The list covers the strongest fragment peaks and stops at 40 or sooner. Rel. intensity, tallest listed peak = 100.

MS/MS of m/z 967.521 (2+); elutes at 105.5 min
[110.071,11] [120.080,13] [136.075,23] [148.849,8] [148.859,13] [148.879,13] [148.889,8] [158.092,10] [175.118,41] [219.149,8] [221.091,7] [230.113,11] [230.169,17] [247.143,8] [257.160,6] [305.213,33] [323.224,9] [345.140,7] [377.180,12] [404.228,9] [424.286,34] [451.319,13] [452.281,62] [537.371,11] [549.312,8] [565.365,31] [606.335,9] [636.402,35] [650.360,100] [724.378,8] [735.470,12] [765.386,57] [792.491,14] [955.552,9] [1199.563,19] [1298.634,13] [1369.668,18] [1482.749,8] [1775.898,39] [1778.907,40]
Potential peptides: {"(+304.21)-FIAVGYVDDTQFVR": "almost certain, 99%"}
PTMs: a TMTpro tag on the N-terminus
Calculated mass: 1933.0270 Da
Share of listed intensity explained: 77%
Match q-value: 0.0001
Marked peaks:
- y5, 650.360
- b1, 452.281
- y6, 765.386
- y1, 175.118
- b3, 636.402
- a1, 424.286
- cleaved tag, 305.213
- b2, 565.365
- Y immonium, 136.075
- y10, 1199.563
- y12, 1369.668
- b5, 792.491
- F immonium, 120.080
- y11, 1298.634
- b4, 735.470
- TQF internal, 377.180
- TQ internal, 230.113
- a2, 537.371
- y1-NH3, 158.092
- y3-NH3, 404.228
- b6, 955.552
- FV internal, 247.143
- y4, 549.312
- FV-CO internal, 219.149
- y13, 1482.749
- DTQ internal, 345.140
- GY internal, 221.091
- y2-NH3, 257.160

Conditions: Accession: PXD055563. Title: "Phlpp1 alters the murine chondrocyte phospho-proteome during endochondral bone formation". Sampled organism(s): Mus musculus. Conditions of this sample: material: chondrocytes; extract: total protein (unenriched); fraction: 11. The proteins had been digested by trypsin. Mass spectrometer used: Orbitrap Fusion Lumos.